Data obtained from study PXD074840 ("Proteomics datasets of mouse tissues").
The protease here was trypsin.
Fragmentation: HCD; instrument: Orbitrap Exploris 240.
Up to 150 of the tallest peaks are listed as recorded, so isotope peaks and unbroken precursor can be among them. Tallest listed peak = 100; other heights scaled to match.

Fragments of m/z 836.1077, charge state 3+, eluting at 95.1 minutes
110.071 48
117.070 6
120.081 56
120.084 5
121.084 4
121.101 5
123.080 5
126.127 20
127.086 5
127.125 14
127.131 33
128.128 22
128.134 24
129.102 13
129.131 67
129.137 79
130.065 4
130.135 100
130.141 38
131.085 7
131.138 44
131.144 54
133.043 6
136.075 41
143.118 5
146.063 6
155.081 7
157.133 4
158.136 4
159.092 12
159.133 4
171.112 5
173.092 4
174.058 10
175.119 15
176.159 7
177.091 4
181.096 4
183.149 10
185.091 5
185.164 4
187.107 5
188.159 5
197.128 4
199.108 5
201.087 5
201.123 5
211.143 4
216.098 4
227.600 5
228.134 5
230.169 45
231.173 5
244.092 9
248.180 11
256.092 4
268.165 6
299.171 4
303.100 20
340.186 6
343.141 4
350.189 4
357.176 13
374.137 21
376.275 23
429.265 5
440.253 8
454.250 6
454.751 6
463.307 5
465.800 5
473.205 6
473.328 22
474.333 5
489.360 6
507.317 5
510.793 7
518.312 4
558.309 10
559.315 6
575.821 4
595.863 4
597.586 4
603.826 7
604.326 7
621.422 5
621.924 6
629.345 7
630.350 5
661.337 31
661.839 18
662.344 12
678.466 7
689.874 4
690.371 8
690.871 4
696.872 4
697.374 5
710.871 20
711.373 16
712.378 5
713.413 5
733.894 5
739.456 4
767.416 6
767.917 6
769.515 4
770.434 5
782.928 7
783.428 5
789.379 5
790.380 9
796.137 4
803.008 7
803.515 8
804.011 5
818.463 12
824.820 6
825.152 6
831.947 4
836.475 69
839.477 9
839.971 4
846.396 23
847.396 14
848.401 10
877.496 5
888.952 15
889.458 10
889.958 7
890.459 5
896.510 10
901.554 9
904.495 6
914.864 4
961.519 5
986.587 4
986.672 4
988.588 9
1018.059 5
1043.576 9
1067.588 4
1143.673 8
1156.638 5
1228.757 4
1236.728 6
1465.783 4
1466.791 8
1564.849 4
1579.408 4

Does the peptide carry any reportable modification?
Yes, list acetylation on the N-terminus and a TMT 6/10/11-plex tag on K15.

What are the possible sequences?
* [Acetyl]-MEAVLNELVSVEDLK[TMT6plex]NFER (prob. 99%)

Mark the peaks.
{"120.08": "Imm-F", "121.08": "Imm-F isotope", "126.13": "tag reporter", "127.13": "tag reporter", "127.13": "tag reporter", "128.13": "tag reporter", "128.13": "tag reporter", "129.13": "tag reporter", "129.14": "tag reporter", "130.14": "tag reporter", "130.14": "tag reporter", "131.14": "tag reporter", "131.14": "tag reporter", "146.06": "a1", "174.06": "b1", "175.12": "y1", "230.17": "intact tag", "231.17": "intact tag isotope", "303.10": "b2", "374.14": "b3", "473.21": "b4", "518.31": "y6^2", "575.82": "y7^2", "689.87": "y9^2", "782.93": "y11^2", "783.43": "y11^2 isotope", "839.48": "y12^2", "1465.78": "y10", "1564.85": "y11"}

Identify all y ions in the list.
y1, y6, y7, y9, y10, y11 and y12.